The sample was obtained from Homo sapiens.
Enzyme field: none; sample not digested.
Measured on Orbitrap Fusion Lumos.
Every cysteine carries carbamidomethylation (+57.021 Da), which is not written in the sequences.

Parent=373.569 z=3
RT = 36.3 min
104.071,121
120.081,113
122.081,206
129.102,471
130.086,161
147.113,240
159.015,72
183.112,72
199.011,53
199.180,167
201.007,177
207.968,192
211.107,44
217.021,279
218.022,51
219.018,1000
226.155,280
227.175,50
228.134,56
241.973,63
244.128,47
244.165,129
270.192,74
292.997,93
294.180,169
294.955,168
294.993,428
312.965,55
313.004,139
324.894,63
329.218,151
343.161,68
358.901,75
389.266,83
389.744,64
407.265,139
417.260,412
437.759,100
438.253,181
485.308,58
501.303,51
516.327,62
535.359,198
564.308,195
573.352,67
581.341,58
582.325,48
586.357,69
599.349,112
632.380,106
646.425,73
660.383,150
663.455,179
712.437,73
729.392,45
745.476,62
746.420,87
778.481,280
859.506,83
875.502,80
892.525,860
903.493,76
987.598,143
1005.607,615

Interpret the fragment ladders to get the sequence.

With a charge of 3+, the precursor at m/z 373.569 amounts to 1117.685 Da as a neutral molecule.

y series, reading in from the C-terminus, initial value water plus a proton (19.018):
y1 147.113: +128.095 = K
y2 294.180: +147.067 = F
y3 407.265: +113.085 = L/I
y4 535.359: +128.094 = K
y5 663.455: +128.096 = K
y6 778.481: +115.026 = D
y7 892.525: +114.044 = N
y8 1005.607: +113.082 = L/I
Last y -> MH+ (whole peptide): 113.09 = L/I

From a start of one proton (1.007), the b ions read from the N-terminal end:
b2 227.175: +226.168 = a mass that would fit L/I + L/I
b? 712.437: +485.262 = unidentified residues
Last b ion to whole peptide (MH+, less water): 388.24 = unidentified residues

The peptide comes out as ILNDKKLFK, calculated mass 1117.686 Da. The mass differences alone cannot distinguish L from I.

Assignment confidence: high, 99%
Peak assignments:
Imm-F	120.081
y1-H2O	129.102
y1-NH3	130.086
y1	147.113
a2	199.180
b2	227.175
y2	294.180
internal-LND	343.161
y6++	389.744
y3	407.265
y7-H2O++	437.759
y7-NH3++	438.253
internal-DKKL	485.308
y4	535.359
y5-NH3	646.425
y5	663.455
b6	712.437
y6	778.481
y7-NH3	875.502
y7	892.525
y8-H2O	987.598
y8	1005.607